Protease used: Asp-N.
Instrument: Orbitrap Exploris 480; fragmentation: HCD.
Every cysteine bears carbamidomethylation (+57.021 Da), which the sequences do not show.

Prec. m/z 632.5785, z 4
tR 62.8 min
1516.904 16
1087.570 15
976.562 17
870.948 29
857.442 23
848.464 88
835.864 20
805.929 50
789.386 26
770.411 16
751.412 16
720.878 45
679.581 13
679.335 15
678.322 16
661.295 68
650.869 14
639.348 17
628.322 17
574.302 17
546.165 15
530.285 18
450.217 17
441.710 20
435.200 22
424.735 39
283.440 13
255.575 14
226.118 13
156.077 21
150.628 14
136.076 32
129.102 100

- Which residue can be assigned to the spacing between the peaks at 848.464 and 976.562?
  Spacing 128.098 -> lysine (K), residue mass 128.095.

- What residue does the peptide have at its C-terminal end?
  Leucine or isoleucine [L/I].

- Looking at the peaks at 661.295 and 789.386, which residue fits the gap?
  It works out to 128.091, which fits lysine (K) (residue mass 128.095).

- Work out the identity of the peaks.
  751.412 y6, 848.464 y7, 424.735 y7++, 976.562 y8, 639.348 y11++, 720.878 y12++, 770.411 y13++, 805.929 y14++, 435.200 b3, 661.295 b5, 789.386 b6, 450.217 b7-H2O++, 628.322 precursor-NH3++++, 136.076 imm(Y)

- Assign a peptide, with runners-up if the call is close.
  * DRYPEKQAVYSVDKPFRQTSL | 99%

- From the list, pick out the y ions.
  y6, y7, y8, y11, y12, y13 and y14.

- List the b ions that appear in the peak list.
  b3, b5 and b6.